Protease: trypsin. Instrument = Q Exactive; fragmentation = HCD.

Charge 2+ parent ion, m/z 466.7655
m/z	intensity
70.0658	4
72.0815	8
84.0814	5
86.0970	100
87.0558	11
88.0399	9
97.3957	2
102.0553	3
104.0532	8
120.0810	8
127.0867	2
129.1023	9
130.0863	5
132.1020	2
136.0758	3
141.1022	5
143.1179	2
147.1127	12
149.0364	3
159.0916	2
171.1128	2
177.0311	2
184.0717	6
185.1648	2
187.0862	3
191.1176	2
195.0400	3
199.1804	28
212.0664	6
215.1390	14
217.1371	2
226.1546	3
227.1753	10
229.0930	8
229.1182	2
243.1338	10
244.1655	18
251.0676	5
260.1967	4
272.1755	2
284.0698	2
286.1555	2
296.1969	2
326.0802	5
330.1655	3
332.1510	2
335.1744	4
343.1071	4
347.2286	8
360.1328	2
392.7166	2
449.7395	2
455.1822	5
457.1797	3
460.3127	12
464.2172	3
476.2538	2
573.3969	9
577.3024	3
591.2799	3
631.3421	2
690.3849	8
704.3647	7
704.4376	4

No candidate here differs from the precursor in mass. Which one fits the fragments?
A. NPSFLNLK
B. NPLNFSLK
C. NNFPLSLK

C (NNFPLSLK). b and y ions that find a matching peak: 3 for A, 3 for B and 6 for C.

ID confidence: fairly high
Annotation:
imm. P	70.0658
imm. K-NH3	84.0814
imm. L/I	86.0970
a1	87.0558
imm. F	120.0810
y1-H2O	129.1023
y1-NH3	130.0863
y1	147.1127
b2-NH3	212.0664
b2	229.0930
y2	260.1967
y3	347.2286
y4	460.3127
y6	704.4376